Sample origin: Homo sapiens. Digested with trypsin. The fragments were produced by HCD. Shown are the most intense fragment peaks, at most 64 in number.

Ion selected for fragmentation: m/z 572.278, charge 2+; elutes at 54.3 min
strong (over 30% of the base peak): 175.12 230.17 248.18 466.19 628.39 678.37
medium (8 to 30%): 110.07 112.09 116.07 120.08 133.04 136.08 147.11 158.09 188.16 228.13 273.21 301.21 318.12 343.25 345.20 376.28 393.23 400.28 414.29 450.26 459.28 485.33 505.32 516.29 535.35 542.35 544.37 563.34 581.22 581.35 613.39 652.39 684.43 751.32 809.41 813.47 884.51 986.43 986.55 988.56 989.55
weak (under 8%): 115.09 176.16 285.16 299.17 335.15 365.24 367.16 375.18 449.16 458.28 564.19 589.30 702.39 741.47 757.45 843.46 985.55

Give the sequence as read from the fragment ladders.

The precursor is at m/z 572.278, its charge is 2+, and its neutral mass is 1142.541 Da.

y ions in order from the C-terminus, measured from water plus a proton (19.018):
y1 175.12: +156.10 = R
y2 335.15: +160.03 = C(+57.02)
y3 466.19: +131.04 = M
y4 581.22: +115.03 = tentatively D
y6 751.32: +170.10 = a gap, perhaps A + V, or G + L/I
Last y -> MH+ (whole peptide): 392.23 = Y with the terminal +229.16

Start at 1.007 (a proton) and follow the b series from the N-terminus:
b1 393.23: +392.22 = Y with the terminal +229.16
b2 450.26: +57.03 = G
b3 563.34: +113.08 = L/I
b4 678.37: +115.03 = tentatively D
b5 809.41: +131.04 = M
Difference between MH+ less water and the last b ion: 316.13 = a gap, perhaps C(+57.02) + R

Putting the steps together: (tmt)-YGL{115.03}MC(cam)R. This is not a full sequence. I and L are not distinguished.

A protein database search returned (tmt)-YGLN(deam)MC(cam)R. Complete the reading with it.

115.03 = N(deam) (calculated 115.027)
Calculated mass 1142.542 Da; observed 1142.541 Da.

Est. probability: 99%
Fragment annotation:
175.12,y1+
335.15,y2+
466.19,y3+
581.22,y4+
751.32,y6+
393.23,b1+
450.26,b2+
563.34,b3+
678.37,b4+
809.41,b5+
158.09,y1-NH3+
318.12,y2-NH3+
449.16,y3-NH3+
564.19,y4-NH3+
365.24,a1+
535.35,a3+
112.09,imm R-NH3
133.04,imm C(cam)
136.08,imm Y
230.17,cleaved tag